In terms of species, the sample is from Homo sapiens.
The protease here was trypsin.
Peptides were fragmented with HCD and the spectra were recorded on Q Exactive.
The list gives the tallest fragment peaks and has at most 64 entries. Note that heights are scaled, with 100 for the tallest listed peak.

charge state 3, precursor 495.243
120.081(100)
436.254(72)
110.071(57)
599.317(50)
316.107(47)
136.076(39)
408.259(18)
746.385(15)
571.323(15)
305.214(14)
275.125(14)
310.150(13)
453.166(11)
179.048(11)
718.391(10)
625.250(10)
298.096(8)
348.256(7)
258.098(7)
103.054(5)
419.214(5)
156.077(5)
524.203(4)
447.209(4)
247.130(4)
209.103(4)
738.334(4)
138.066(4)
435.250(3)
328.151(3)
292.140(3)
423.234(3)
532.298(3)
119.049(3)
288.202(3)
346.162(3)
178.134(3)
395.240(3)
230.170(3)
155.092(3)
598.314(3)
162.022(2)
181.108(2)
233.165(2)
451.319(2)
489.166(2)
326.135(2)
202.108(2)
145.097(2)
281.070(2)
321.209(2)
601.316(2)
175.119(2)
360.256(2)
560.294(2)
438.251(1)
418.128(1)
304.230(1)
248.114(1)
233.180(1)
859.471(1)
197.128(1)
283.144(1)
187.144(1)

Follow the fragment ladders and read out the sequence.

Precursor at m/z 495.243 and 3+, hence neutral mass 1482.707 Da.

y series, read from the C-terminus, starting from water plus a proton (19.018):
y1 179.048: +160.030 = C(+57.02)
y2 316.107: +137.059 = H
y3 453.166: +137.059 = H
y4 524.203: +71.037 = A
y5 625.250: +101.047 = T
y6 738.334: +113.084 = L/I
MH+ exceeds the last y ion by 745.38, corresponding to residues not identified by this step

Reading the b ions from the N-terminus, with a proton (1.007) as the start:
b1 436.254: +435.247 = M with the terminal +304.21
b2 599.317: +163.063 = Y
b3 746.385: +147.068 = F
b4 859.471: +113.086 = L/I

We match the spectrum to [TMTpro]-MYFLTAHHC[Carbamidomethyl], calculated mass 1482.707 Da. The masses do not tell L from I, so that choice is not read from the ladders.

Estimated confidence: 99%
Matched peaks:
m/z 120.081: imm. F
m/z 436.254: b1
m/z 110.071: imm. H
m/z 599.317: b2
m/z 316.107: y2
m/z 136.076: imm. Y
m/z 408.259: a1
m/z 746.385: b3
m/z 571.323: a2
m/z 305.214: whole tag
m/z 275.125: internal-HH
m/z 310.150: internal-TAH
m/z 453.166: y3
m/z 179.048: y1
m/z 718.391: a3
m/z 625.250: y5
m/z 298.096: y2-18
m/z 524.203: y4
m/z 447.209: internal-TAHH
m/z 247.130: internal-HH-28
m/z 209.103: internal-AH
m/z 738.334: y6
m/z 292.140: internal-TAH-18
m/z 423.234: internal-LTAH
m/z 346.162: internal-AHH
m/z 181.108: internal-AH-28
m/z 859.471: b4